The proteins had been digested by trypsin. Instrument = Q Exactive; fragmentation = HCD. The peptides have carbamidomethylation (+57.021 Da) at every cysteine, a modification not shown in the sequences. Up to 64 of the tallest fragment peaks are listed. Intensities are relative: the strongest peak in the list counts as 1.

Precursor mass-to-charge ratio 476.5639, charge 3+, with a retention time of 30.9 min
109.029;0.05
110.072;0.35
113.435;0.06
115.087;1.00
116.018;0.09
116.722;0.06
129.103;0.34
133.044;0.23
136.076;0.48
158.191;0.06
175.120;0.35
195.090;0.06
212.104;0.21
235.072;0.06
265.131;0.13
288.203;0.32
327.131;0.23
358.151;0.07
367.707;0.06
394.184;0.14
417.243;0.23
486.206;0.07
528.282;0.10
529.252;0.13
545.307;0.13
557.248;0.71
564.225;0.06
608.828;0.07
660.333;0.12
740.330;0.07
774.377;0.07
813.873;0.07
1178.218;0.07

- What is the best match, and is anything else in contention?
  YGHAGAPNDQEIR
Posterior probability: 99%

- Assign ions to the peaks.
  175.120 [y1]; 288.203 [y2]; 417.243 [y3]; 545.307 [y4]; 660.333 [y5]; 774.377 [y6]; 358.151 [b3]; 486.206 [b5]; 557.248 [b6]; 528.282 [y4-NH3]; 529.252 [a6]; 195.090 [GH internal]; 212.104 [PN internal]; 327.131 [PND internal]; 110.072 [immonium H]; 136.076 [immonium Y]

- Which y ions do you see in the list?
  y1, y2, y3, y4, y5 and y6.

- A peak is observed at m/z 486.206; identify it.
  Identity of m/z 486.206: b5 - the first 5 residues (YGHAG), charge 1+.